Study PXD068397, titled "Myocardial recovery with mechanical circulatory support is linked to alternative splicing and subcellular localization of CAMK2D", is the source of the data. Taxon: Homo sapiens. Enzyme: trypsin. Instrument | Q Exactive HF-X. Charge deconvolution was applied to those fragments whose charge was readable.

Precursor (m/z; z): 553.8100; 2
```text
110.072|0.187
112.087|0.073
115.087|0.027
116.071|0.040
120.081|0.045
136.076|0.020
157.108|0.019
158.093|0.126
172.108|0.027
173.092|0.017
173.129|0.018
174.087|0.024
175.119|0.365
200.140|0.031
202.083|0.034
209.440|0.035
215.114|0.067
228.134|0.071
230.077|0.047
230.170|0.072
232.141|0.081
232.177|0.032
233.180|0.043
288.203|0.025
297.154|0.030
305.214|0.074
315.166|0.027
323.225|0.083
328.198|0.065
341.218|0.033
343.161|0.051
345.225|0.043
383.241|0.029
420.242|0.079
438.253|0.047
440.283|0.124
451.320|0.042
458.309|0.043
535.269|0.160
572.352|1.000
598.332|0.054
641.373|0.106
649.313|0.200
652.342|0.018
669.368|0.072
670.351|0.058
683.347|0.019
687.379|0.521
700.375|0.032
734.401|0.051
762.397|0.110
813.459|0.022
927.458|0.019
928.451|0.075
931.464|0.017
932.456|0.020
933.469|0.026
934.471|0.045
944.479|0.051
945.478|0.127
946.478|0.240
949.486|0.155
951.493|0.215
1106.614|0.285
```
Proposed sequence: [+304.2071]-DN[+0.9840]NLLGR, secure
Mass error: +0.2 ppm | Bonds covered: 6 of 6 | Stretches of unproven order: none
Ion assignments: [(175.119, "y1"), (232.141, "y2"), (345.225, "y3"), (458.309, "y4"), (572.352, "y5"), (687.379, "y6"), (420.242, "b1"), (535.269, "b2"), (649.313, "b3"), (762.397, "b4"), (157.108, "y1-H2O"), (158.093, "y1-NH3"), (215.114, "y2-NH3"), (328.198, "y3-NH3"), (670.351, "y6-NH3"), (734.401, "a4"), (1106.614, "parent"), (200.140, "internal NL-CO"), (202.083, "internal N[+0.9840]N-CO"), (228.134, "internal NL"), (230.077, "internal N[+0.9840]N"), (341.218, "internal NLL"), (343.161, "internal N[+0.9840]NL"), (112.087, "imm R-NH3"), (305.214, "whole tag")]